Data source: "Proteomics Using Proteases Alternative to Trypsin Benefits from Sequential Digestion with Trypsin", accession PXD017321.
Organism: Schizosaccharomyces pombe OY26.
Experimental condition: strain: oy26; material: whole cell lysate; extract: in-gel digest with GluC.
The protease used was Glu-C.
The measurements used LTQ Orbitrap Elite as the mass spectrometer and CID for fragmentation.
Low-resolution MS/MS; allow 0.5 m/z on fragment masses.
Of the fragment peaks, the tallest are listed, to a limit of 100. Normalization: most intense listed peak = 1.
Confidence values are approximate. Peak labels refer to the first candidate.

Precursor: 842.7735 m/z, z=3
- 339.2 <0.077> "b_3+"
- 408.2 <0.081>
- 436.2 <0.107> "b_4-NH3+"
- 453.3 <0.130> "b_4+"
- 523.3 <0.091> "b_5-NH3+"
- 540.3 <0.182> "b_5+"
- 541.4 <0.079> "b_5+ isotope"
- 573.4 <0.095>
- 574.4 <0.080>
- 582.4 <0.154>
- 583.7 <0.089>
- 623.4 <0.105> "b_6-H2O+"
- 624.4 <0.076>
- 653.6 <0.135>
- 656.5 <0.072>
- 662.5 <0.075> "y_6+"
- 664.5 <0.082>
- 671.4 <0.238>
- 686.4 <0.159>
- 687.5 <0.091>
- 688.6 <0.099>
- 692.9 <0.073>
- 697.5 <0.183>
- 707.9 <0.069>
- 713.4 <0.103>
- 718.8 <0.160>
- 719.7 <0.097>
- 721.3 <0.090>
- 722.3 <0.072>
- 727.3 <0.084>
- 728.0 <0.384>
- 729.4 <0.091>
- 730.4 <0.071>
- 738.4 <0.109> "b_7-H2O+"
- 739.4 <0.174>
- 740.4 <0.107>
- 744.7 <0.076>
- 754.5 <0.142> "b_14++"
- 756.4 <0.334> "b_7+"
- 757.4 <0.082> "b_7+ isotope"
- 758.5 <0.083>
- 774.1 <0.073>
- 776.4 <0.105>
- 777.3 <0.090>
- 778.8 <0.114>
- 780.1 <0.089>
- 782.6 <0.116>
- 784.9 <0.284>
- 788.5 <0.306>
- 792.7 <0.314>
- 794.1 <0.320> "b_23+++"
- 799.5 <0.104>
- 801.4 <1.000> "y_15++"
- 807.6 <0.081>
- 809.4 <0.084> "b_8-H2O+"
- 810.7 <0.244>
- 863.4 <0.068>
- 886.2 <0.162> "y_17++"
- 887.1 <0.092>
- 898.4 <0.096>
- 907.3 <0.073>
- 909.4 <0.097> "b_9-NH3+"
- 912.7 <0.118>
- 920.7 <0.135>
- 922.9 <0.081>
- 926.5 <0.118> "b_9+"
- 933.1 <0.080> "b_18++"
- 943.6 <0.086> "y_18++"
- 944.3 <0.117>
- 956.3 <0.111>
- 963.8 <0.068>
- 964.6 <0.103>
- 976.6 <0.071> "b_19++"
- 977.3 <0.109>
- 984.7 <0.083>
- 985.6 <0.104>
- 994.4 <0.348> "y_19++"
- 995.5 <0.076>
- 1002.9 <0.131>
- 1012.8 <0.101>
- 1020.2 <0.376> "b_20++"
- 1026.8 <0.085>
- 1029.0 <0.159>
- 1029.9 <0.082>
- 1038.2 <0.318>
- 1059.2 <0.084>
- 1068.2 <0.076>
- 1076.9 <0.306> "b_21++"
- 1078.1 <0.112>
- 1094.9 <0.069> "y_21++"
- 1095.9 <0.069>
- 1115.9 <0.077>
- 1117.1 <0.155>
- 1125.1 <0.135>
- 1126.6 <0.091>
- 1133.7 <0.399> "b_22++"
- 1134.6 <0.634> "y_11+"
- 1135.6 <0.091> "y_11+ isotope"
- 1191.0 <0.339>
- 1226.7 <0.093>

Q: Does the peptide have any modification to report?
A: Yes. Modification(s): cyclisation to pyroglutamate on the N-terminus.

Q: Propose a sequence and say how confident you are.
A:
  [Gln->pyro-Glu]-QLNNSTDAVPKKLDASKASSLNLE | very high

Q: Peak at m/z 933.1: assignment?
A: The peak at m/z 933.1 is b_18++: the first 18 residues (QLNNSTDAVPKKLDASKA), charge 2+.